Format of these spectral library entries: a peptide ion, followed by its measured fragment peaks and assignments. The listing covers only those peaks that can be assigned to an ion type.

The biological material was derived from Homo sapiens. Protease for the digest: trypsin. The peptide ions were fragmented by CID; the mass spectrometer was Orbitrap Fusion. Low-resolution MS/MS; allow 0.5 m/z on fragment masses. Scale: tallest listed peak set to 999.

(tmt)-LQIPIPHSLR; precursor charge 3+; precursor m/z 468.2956
305.12: 593 "y5 2+"
341.24: 443 "b4 2+"
343.14: 47 "b1"
375.21: 64 "y3"
376.18: 22 "y3 iso1"
410.29: 127 "y7 2+"
462.35: 340 "prec-H2O 3+"
584.36: 749 "b3"
585.35: 123 "b3 iso1"
609.29: 999 "y5"
610.29: 173 "y5 iso1"
794.53: 312 "b5"
795.57: 46 "b5 iso1"
819.51: 62 "y7"
Confidence: confident

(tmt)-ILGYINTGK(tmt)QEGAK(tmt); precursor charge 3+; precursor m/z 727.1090
315.34: 142 "a1"
343.32: 286 "b1"
376.29: 157 "y1"
456.35: 243 "b2"
457.35: 61 "b2 iso1"
504.31: 344 "y3"
505.19: 92 "y3 iso1"
513.31: 148 "b3"
588.49: 205 "y7 2+"
633.28: 125 "y4"
639.18: 315 "y8 2+"
676.54: 95 "b4"
696.06: 357 "y9 2+"
721.58: 621 "prec-H2O 3+"
752.66: 197 "y10 2+"
761.46: 155 "y5"
789.56: 118 "b5"
862.85: 999 "y12 2+"
867.38: 89 "b12 2+"
918.93: 442 "y13 2+"
1004.76: 335 "b7"
Confidence: confident